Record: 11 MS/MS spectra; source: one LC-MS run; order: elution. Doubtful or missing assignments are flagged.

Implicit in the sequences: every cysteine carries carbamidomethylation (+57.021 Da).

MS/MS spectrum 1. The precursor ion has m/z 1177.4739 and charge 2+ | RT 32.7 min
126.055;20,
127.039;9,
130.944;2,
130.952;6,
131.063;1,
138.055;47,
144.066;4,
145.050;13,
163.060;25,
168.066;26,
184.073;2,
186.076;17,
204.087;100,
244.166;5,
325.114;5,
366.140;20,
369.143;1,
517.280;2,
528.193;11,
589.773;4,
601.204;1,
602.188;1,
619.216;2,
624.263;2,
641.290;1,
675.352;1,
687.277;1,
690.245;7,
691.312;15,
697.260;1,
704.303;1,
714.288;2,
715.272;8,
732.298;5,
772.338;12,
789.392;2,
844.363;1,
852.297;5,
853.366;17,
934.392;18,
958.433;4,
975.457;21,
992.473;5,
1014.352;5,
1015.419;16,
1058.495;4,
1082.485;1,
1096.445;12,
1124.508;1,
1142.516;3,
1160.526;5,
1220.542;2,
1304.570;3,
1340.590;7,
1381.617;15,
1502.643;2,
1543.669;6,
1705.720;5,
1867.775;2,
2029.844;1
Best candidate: ADN(+1378.48)GTCIPK [fairly high]
Chemical formula: C91H152N14O55S | Mass error: +3.6 ppm | Matched intensity: 68% | Organism: Bombyx mori | Precursor neutral mass: 2352.933 Da | Stretches of unproven order: A1-D2, G4-T5, P8-K9
Annotation: {"HexNAc fragment oxonium": 138.055, "HexNAc fragment oxonium": 144.066, "HexNAc-2H2O oxonium": 168.066, "HexNAc-H2O oxonium": 186.076, "HexNAc oxonium": 204.087, "y2": 244.166, "HexHexNAc oxonium": 366.140, "y4": 517.280, "Hex2HexNAc oxonium": 528.193, "Y1^2": 589.773, "b6-H2O": 601.204, "b6-NH3": 602.188, "b6": 619.216, "y6": 675.352, "Y2^2": 691.312, "a7": 704.303, "b7-H2O": 714.288, "b7-NH3": 715.272, "b7": 732.298, "Y3^2": 772.338, "y7": 789.392, "Y4^2": 853.366, "Y5^2": 934.392, "Y0": 975.457, "Y2": 1381.617, "Y3": 1543.669, "Y4": 1705.720, "Y5": 1867.775}

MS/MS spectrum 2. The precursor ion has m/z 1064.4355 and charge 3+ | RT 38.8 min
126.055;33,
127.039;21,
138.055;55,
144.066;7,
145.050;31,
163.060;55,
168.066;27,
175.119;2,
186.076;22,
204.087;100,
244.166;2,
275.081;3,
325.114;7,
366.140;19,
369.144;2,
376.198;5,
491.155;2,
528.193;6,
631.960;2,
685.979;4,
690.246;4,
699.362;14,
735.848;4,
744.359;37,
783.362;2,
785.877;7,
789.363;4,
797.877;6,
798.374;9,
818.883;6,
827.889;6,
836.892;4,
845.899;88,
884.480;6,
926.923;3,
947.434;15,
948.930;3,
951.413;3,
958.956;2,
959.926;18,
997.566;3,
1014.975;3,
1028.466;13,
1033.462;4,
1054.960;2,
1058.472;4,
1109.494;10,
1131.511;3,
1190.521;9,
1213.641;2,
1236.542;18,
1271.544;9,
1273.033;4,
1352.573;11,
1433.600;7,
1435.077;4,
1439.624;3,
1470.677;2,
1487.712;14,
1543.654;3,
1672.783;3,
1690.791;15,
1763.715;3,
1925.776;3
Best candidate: N(+1702.58)CSEIGKPVACPR at M+1 [fairly high]
Chemical formula: C124H208N22O70S2 | Matched intensity: 60% | Organism: Bombyx mori | Precursor neutral mass: 3190.285 Da (M+1 peak) | Stretches of unproven order: N1-C2, S3-E4, G6-K7, P8-P12
Annotation: {"HexNAc fragment oxonium": 138.055, "HexNAc fragment oxonium": 144.066, "HexNAc-2H2O oxonium": 168.066, "y1": 175.119, "HexNAc-H2O oxonium": 186.076, "HexNAc oxonium": 204.087, "b2": 275.081, "HexHexNAc oxonium": 366.140, "b4": 491.155, "Hex2HexNAc oxonium": 528.193, "Y2^3": 631.960, "Y3^3": 685.979, "y6": 699.362, "Y0^2": 744.359, "b7": 789.363, "Y1^2": 845.899, "y8": 884.480, "Y2^2": 947.434, "y9": 997.566, "Y3^2": 1028.466, "Y4^2": 1109.494, "Y5^2": 1190.521, "y11": 1213.641, "Y0": 1487.712, "Y1": 1690.791}

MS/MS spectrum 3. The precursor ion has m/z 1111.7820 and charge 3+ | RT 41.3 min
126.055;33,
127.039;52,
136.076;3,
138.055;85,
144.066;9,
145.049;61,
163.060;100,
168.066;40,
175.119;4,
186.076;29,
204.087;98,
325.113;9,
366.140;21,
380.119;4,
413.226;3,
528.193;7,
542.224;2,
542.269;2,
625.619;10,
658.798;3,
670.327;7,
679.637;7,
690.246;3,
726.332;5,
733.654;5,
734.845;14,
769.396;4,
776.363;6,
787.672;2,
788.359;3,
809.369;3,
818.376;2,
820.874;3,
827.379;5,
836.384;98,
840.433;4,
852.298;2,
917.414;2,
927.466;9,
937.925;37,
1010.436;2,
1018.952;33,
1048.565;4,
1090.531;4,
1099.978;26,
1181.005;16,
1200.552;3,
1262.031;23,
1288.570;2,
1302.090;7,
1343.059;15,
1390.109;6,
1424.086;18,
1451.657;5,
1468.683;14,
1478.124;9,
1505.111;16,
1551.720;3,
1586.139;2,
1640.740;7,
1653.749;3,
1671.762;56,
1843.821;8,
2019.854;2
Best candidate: YTN(+1864.63)YSAVQETHR [fairly high]
Chemical formula: C133H209N21O77 | Mass error: +4.7 ppm | Matched intensity: 60% | Precursor neutral mass: 3332.324 Da | Stretches of unproven order: Y1-N3, T10-H11
Annotation: {"imm. Y": 136.076, "HexNAc fragment oxonium": 138.055, "HexNAc fragment oxonium": 144.066, "HexNAc-2H2O oxonium": 168.066, "y1": 175.119, "HexNAc-H2O oxonium": 186.076, "HexNAc oxonium": 204.087, "HexHexNAc oxonium": 366.140, "y3": 413.226, "Hex2HexNAc oxonium": 528.193, "b4": 542.224, "y4": 542.269, "Y2^3": 625.619, "y5": 670.327, "Y3^3": 679.637, "Y4^3": 733.654, "Y0^2": 734.845, "y6": 769.396, "Y5^3": 787.672, "Y1^2": 836.384, "y7": 840.433, "y8": 927.466, "Y2^2": 937.925, "Y3^2": 1018.952, "y9": 1090.531, "Y4^2": 1099.978, "Y5^2": 1181.005, "Y0": 1468.683, "Y1": 1671.762}

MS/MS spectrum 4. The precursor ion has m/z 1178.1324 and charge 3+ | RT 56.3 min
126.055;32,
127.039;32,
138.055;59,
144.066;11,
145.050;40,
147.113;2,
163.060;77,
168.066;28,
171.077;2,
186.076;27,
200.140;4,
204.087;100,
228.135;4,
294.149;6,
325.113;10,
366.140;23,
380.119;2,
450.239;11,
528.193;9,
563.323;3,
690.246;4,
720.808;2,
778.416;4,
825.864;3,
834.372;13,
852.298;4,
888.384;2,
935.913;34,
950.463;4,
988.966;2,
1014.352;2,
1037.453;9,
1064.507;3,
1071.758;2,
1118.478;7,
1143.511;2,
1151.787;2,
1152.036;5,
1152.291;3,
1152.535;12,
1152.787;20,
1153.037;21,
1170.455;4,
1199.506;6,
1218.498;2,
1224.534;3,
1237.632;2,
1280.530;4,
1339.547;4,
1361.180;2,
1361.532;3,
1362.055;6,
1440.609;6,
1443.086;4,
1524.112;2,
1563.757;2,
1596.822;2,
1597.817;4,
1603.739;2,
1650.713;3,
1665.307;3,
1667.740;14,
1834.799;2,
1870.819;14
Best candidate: N(+1864.63)LTDCNGDSQIGVM(+15.99)K [fairly high]
Chemical formula: C135H226N22O82S2 | Mass error: +3.4 ppm | Matched intensity: 56% | Organism: Bombyx mori | Precursor neutral mass: 3531.375 Da | Stretches of unproven order: N1-L2, T3-D4, G7-D8, S9-Q10, G12-V13
Annotation: {"HexNAc fragment oxonium": 138.055, "HexNAc fragment oxonium": 144.066, "y1": 147.113, "HexNAc-2H2O oxonium": 168.066, "HexNAc-H2O oxonium": 186.076, "a2": 200.140, "HexNAc oxonium": 204.087, "b2": 228.135, "y2": 294.149, "HexHexNAc oxonium": 366.140, "y4": 450.239, "Hex2HexNAc oxonium": 528.193, "y5": 563.323, "y13^2": 720.808, "y7": 778.416, "Y0^2": 834.372, "Y1^2": 935.913, "y9": 950.463, "Y2^2": 1037.453, "y10": 1064.507, "Y3^2": 1118.478, "Y4^2": 1199.506, "b11": 1218.498, "y11": 1224.534, "Y5^2": 1280.530, "y13": 1440.609, "Y0": 1667.740, "Y1": 1870.819}

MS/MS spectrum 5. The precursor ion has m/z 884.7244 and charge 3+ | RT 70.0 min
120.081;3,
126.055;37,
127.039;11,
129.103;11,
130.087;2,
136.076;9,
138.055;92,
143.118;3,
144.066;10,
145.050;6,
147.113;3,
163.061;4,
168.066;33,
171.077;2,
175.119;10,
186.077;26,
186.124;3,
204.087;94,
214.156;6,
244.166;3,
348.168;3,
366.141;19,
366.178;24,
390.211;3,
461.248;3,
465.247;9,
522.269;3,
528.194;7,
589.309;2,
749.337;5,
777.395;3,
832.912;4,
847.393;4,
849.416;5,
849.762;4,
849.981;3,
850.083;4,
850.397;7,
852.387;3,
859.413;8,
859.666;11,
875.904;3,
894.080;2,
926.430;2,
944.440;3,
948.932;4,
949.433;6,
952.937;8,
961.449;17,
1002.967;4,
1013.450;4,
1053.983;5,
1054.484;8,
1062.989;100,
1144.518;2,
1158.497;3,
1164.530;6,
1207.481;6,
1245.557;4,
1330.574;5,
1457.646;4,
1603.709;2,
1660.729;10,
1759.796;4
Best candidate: DLHVGSSVN(+730.26)YTCQAQSR [fairly high]
Chemical formula: C106H170N28O49S | Mass error: +4.6 ppm | Matched intensity: 70% | Precursor neutral mass: 2651.151 Da | Stretches of unproven order: D1-L2, S6-N9, Y10-T11
Annotation: {"imm. Y": 136.076, "HexNAc fragment oxonium": 138.055, "HexNAc fragment oxonium": 144.066, "HexNAc-2H2O oxonium": 168.066, "y1": 175.119, "HexNAc-H2O oxonium": 186.077, "HexNAc oxonium": 204.087, "b3-H2O": 348.168, "HexHexNAc oxonium": 366.141, "b3": 366.178, "y3": 390.211, "y4": 461.248, "b4": 465.247, "b5": 522.269, "Hex2HexNAc oxonium": 528.194, "y5": 589.309, "y6": 749.337, "b8-H2O": 777.395, "y15^2": 847.393, "Y0^2": 961.449, "y8": 1013.450, "Y1^2": 1062.989, "Y2^2": 1164.530, "Y3^2": 1245.557, "y13": 1457.646, "b15": 1660.729}

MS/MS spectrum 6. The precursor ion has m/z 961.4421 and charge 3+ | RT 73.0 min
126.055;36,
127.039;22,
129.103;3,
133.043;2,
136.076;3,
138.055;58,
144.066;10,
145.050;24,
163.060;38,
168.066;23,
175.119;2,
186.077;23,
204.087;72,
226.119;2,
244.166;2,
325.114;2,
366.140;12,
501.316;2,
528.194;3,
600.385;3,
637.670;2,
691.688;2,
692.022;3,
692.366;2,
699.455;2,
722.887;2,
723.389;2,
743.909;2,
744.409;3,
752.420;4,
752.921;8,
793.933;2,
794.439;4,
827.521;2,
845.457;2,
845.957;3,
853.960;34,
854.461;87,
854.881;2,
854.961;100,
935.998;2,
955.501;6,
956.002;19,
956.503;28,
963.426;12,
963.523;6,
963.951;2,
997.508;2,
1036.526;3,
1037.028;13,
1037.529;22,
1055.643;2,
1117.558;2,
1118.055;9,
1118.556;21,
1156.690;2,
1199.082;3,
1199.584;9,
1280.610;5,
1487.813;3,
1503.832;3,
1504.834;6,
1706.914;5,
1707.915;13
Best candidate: AN(+1378.48)YTNLQVVTRPK [fairly high]
Chemical formula: C118H196N22O60 | Mass error: +2.9 ppm | Matched intensity: 34% | Precursor neutral mass: 2881.304 Da | Stretches of unproven order: A1-Q7, T10-R11, P12-K13
Annotation: {"y1-H2O": 129.103, "imm. Y": 136.076, "HexNAc fragment oxonium": 138.055, "HexNAc fragment oxonium": 144.066, "HexNAc-2H2O oxonium": 168.066, "HexNAc-H2O oxonium": 186.077, "HexNAc oxonium": 204.087, "y2": 244.166, "HexHexNAc oxonium": 366.140, "y4": 501.316, "Hex2HexNAc oxonium": 528.194, "y5": 600.385, "y6": 699.455, "Y0^2": 752.420, "Y1^2": 853.960, "Y2^2": 955.501, "Y3^2": 1036.526, "Y4^2": 1117.558, "Y0": 1503.832, "Y1": 1706.914}

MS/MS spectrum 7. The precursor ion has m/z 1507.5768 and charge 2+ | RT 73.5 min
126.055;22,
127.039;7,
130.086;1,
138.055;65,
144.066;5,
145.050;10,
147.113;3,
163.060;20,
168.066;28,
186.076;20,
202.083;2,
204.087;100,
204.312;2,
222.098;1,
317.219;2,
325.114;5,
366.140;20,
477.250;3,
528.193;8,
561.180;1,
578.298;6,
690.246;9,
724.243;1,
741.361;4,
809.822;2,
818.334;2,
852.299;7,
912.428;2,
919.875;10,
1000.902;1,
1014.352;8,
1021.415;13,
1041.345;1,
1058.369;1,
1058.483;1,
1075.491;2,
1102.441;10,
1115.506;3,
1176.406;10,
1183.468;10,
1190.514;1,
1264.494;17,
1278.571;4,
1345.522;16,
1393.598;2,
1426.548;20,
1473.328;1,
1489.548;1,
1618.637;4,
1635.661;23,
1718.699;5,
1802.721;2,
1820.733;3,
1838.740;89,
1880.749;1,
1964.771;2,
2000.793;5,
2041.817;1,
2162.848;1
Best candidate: SNEDDYGN(+1378.48)YTCGLK [fairly high]
Chemical formula: C119H184N20O68S | Mass error: +3.8 ppm | Matched intensity: 72% | Precursor neutral mass: 3013.139 Da | Stretches of unproven order: S1-N2, E3-D4, G7-N8, G12-L13
Annotation: {"y1-NH3": 130.086, "HexNAc fragment oxonium": 138.055, "HexNAc fragment oxonium": 144.066, "y1": 147.113, "HexNAc-2H2O oxonium": 168.066, "HexNAc-H2O oxonium": 186.076, "b2": 202.083, "HexNAc oxonium": 204.087, "y3": 317.219, "HexHexNAc oxonium": 366.140, "y4": 477.250, "Hex2HexNAc oxonium": 528.193, "b5": 561.180, "y5": 578.298, "b6": 724.243, "y6": 741.361, "Y0^2": 818.334, "y8": 912.428, "Y1^2": 919.875, "Y2^2": 1021.415, "b9-NH3": 1041.345, "b9": 1058.369, "y9": 1075.491, "Y3^2": 1102.441, "Y4^2": 1183.468, "y10": 1190.514, "Y5^2": 1264.494, "b13": 1489.548, "Y0": 1635.661, "Y1": 1838.740, "Y2": 2041.817}

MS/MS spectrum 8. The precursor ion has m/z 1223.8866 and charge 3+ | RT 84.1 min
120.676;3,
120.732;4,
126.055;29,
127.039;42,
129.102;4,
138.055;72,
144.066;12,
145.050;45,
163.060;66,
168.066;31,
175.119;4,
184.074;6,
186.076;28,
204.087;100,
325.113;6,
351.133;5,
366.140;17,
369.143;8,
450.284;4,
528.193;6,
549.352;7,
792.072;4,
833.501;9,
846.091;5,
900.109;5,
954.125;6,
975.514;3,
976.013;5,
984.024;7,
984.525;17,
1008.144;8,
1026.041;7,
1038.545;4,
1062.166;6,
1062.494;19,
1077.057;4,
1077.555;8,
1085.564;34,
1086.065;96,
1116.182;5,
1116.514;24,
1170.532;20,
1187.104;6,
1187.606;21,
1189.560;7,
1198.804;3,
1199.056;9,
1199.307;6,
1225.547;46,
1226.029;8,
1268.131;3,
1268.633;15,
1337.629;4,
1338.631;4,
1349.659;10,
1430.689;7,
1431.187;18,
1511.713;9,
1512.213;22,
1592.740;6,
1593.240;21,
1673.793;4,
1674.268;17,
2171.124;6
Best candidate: unassigned
Precursor neutral mass: 3668.638 Da

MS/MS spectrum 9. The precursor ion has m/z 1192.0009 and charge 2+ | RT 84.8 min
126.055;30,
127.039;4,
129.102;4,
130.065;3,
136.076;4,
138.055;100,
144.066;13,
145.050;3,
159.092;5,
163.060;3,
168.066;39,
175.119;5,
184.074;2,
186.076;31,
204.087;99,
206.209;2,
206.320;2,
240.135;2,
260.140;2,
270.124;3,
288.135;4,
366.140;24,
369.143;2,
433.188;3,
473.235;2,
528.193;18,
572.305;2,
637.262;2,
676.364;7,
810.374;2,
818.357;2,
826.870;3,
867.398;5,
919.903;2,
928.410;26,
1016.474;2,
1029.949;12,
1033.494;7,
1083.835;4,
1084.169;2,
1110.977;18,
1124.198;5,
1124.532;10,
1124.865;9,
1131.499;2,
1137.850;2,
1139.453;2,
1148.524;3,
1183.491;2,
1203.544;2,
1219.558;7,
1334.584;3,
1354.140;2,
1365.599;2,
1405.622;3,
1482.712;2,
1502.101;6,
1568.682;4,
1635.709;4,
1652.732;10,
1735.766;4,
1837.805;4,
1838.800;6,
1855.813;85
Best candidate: WTYADADQNDALN(+730.26)R [fairly high]
Chemical formula: C98H147N23O46 | Mass error: +0.1 ppm | Matched intensity: 75% | Precursor neutral mass: 2381.987 Da | Stretches of unproven order: W1-T2, Y3-A4, A6-N13
Annotation: {"imm. Y": 136.076, "HexNAc fragment oxonium": 138.055, "HexNAc fragment oxonium": 144.066, "imm. W": 159.092, "HexNAc-2H2O oxonium": 168.066, "y1": 175.119, "HexNAc-H2O oxonium": 186.076, "HexNAc oxonium": 204.087, "a2": 260.140, "b2-H2O": 270.124, "b2": 288.135, "HexHexNAc oxonium": 366.140, "b3-H2O": 433.188, "Hex2HexNAc oxonium": 528.193, "b5": 637.262, "Y0^2": 826.870, "y8-NH3": 928.410, "y9": 1016.474, "Y2^2": 1029.949, "Y3^2": 1110.977, "y10": 1131.499, "y12": 1365.599, "Y0": 1652.732, "Y1": 1855.813}

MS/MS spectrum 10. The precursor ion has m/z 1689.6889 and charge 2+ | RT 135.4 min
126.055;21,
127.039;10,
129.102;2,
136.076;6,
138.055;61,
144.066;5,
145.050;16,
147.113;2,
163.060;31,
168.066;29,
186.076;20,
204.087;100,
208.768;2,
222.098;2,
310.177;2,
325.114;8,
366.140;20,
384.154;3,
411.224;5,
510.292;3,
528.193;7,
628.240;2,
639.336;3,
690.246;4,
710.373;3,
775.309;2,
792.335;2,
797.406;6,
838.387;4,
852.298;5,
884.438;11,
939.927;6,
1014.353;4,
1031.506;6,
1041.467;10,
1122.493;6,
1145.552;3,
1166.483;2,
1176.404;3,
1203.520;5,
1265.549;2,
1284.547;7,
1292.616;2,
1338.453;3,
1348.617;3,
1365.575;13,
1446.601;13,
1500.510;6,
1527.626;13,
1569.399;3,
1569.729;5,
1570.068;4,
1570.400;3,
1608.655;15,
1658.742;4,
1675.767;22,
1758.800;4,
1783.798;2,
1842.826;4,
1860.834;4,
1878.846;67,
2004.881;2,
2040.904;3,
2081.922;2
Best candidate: YGYFNFSSAEVTYK carrying about 1703 Da of N-glycan of unsettled composition [fairly high]
Precursor neutral mass: 3377.363 Da
Annotation: {"y1-H2O": 129.102, "imm. Y": 136.076, "HexNAc fragment oxonium": 138.055, "HexNAc fragment oxonium": 144.066, "y1": 147.113, "HexNAc-2H2O oxonium": 168.066, "HexNAc-H2O oxonium": 186.076, "HexNAc oxonium": 204.087, "y2": 310.177, "HexHexNAc oxonium": 366.140, "b3": 384.154, "y3": 411.224, "y4": 510.292, "Hex2HexNAc oxonium": 528.193, "b5-NH3": 628.240, "y5": 639.336, "y6": 710.373, "b6-NH3": 775.309, "b6": 792.335, "y7": 797.406, "Y0^2": 838.387, "y8": 884.438, "Y1^2": 939.927, "y9": 1031.506, "Y2^2": 1041.467, "Y3^2": 1122.493, "y10": 1145.552, "b10": 1166.483, "Y4^2": 1203.520, "b11": 1265.549, "Y5^2": 1284.547, "y11": 1292.616, "Y0": 1675.767, "Y1": 1878.846, "Y2": 2081.922}

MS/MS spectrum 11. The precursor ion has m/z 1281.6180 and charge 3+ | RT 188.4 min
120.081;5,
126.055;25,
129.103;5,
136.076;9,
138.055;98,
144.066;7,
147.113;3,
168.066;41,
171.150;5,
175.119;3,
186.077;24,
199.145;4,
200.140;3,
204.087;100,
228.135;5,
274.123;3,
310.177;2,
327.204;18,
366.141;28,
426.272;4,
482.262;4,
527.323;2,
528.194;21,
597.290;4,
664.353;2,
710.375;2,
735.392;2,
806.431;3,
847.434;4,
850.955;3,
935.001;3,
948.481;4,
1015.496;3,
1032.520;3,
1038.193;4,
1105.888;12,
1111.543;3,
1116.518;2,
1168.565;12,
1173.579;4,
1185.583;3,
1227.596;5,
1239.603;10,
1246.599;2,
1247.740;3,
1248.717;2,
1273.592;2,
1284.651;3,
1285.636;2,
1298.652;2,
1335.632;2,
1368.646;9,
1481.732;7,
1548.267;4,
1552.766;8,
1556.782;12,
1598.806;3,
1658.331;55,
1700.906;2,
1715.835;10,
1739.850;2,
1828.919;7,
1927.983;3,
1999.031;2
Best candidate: VVQVTNDTEQAVIYALEAGYTHIDTAYK carrying about 730 Da of N-glycan of unsettled composition [fairly high]
Precursor neutral mass: 3841.832 Da
Annotation: {"y1-H2O": 129.103, "imm. Y": 136.076, "HexNAc fragment oxonium": 138.055, "HexNAc fragment oxonium": 144.066, "y1": 147.113, "HexNAc-2H2O oxonium": 168.066, "a2": 171.150, "HexNAc-H2O oxonium": 186.077, "b2": 199.145, "VQ-CO internal": 200.140, "HexNAc oxonium": 204.087, "VQ internal": 228.135, "y2": 310.177, "b3": 327.204, "HexHexNAc oxonium": 366.141, "b4": 426.272, "y4": 482.262, "b5": 527.323, "Hex2HexNAc oxonium": 528.194, "y5": 597.290, "y6": 710.375, "y7": 847.434, "y8": 948.481, "Y0^3": 1038.193, "Y1^3": 1105.888, "y9": 1111.543, "y10": 1168.565, "Y2^3": 1173.579, "b11": 1185.583, "y22-H2O^2": 1227.596, "y11": 1239.603, "b12": 1284.651, "y24-NH3^2": 1335.632, "y12": 1368.646, "y13": 1481.732, "y14": 1552.766, "Y0^2": 1556.782, "Y1^2": 1658.331, "y15": 1715.835, "y16": 1828.919, "y17": 1927.983, "y18": 1999.031}

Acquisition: The sample comes from Bombyx mori. Sample details: extract: HILIC glycopeptide enrichment, trypsin in-solution digest. Cleaved with trypsin. Instrument used: Q Exactive HF. Fragmentation used: HCD.